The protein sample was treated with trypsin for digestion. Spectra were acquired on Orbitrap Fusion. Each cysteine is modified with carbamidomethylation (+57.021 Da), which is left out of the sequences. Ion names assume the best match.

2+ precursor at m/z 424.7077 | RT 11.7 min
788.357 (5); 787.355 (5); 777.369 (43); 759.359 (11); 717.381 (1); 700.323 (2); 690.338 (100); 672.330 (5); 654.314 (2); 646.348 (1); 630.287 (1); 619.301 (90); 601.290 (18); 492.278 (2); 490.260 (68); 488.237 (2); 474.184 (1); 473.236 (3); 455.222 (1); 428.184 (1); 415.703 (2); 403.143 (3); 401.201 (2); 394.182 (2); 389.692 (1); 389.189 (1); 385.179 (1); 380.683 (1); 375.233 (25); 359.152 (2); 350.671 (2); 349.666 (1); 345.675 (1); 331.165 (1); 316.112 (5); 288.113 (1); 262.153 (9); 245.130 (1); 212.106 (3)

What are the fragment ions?
690.338 → y6
619.301 → y5
490.260 → y4
777.369 → y7
375.233 → y3
601.290 → y5-H2O
759.359 → y7-H2O
262.153 → y2
316.112 → internal AED
672.330 → y6-H2O
473.236 → y4-NH3
403.143 → internal SAED
359.152 → b4
415.703 → p-H2O(2+)
389.189 → y7(2+)
345.675 → y6(2+)
474.184 → b5

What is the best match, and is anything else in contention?
ASAEDISR [99%]